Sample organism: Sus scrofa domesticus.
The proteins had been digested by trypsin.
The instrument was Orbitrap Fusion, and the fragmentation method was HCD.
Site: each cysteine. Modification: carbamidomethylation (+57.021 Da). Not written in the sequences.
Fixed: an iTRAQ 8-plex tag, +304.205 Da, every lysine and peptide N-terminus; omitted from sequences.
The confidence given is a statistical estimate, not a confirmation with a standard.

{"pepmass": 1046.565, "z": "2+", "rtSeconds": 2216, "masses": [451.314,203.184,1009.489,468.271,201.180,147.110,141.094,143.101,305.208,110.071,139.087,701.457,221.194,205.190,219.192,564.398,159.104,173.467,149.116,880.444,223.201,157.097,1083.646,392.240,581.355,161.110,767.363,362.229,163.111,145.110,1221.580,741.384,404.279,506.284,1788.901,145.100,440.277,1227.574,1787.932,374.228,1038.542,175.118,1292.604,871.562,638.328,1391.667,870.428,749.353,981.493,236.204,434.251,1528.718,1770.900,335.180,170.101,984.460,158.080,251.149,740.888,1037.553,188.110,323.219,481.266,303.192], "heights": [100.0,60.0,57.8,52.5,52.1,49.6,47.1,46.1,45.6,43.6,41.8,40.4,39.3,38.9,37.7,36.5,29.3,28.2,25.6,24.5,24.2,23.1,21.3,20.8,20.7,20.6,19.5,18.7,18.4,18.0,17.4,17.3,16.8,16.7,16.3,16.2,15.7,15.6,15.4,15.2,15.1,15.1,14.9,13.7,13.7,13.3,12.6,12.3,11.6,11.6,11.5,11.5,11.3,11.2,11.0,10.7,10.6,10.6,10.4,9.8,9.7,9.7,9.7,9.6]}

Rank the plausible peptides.
1. SNCTIEPDAVHIK, 99%

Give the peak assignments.
  451.314 y1
  1009.489 b6
  110.071 immonium H
  701.457 y3
  564.398 y2
  880.444 b5
  1083.646 y7
  392.240 b1
  767.363 b4
  1221.580 b8
  506.284 b2
  1292.604 b9
  871.562 y5
  638.328 a3
  1391.667 b10
  749.353 b4-H2O
  981.493 a6
  1528.718 b11
  1037.553 parent-H2O^2+